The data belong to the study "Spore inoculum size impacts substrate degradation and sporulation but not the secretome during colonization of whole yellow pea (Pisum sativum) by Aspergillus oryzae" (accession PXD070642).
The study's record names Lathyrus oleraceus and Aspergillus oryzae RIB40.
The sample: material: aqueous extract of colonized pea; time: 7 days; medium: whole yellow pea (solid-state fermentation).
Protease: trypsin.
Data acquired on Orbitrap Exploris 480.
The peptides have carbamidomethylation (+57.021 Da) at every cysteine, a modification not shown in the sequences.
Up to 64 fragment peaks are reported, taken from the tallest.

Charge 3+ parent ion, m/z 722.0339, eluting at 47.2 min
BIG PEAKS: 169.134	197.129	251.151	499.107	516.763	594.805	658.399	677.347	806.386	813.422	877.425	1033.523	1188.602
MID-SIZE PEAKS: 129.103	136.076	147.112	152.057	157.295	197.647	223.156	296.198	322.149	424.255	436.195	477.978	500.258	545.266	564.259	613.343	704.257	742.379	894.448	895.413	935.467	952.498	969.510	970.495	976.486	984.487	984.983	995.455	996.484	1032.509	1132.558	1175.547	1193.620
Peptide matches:
1) PVVQIGHEGDVGVAEIQNM[+15.9949]R (confidence 99%)
PTMs: oxidation on M19
Calculated mass: 2163.0743 Da
Share of listed intensity explained: 62%
Cleavages seen: 12 of 19
From protein: DNA, SC023 (AO090023000365, Q2UHP3)
Residues: 517-536
Species: Aspergillus oryzae
Observed mass: 2163.080 Da
Order taken from the database: P1-V2, I5-D10, M19-R20
Peak assignments:
mz,ion
169.134,a2
197.129,b2
296.198,b3
322.149,y2
424.255,b4
436.195,y3
500.258,y4-CH4SO
516.763,b10 2+
564.259,y4
594.805,b12 2+
613.343,y5-CH4SO
677.347,y5
806.386,y6
813.422,y7-CH4SO
877.425,y7
969.510,y9-CH4SO
976.486,y8
984.487,y18 2+
984.983,y18 2+ iso1
1032.509,b10
1033.523,y9
1132.558,y10
1188.602,b12